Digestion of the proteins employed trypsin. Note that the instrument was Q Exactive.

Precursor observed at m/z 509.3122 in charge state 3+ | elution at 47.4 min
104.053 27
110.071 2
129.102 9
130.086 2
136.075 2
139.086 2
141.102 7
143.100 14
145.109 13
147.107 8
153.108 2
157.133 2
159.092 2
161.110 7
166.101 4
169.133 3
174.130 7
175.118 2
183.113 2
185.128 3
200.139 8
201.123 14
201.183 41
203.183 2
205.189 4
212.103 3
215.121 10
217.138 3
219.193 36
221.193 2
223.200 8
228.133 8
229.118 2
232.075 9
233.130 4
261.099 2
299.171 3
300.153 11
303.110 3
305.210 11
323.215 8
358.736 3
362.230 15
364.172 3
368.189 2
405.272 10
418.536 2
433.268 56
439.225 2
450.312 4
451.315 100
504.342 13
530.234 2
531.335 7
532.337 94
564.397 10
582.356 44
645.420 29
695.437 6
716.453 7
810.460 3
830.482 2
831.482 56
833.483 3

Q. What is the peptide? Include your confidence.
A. [+304.2054]-GAVLADIMK[+304.2054]
Conf.: 0.99
Alternatives: none

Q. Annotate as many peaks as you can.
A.
- 451.315: y1
- 532.337: b3
- 433.268: b2
- 831.482: b6
- 582.356: y2
- 645.420: b4
- 104.053: immonium M
- 362.230: b1
- 201.123: internal-DI-CO
- 504.342: a3
- 305.210: cleaved tag
- 300.153: internal-LAD
- 405.272: a2
- 716.453: b5
- 695.437: y3
- 810.460: y4
- 185.128: internal-LA
- 157.133: internal-LA-CO
- 229.118: internal-DI

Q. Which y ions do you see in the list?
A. y1, y2, y3 and y4.

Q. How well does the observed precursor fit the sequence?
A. Compared with the calculated m/z (509.3126), the error amounts to -0.7 ppm.

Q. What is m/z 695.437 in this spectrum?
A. You are looking at y3 at m/z 695.437, which corresponds to the last 3 residues (IMK), charge 1+.

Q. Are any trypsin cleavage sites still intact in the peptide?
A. No, none.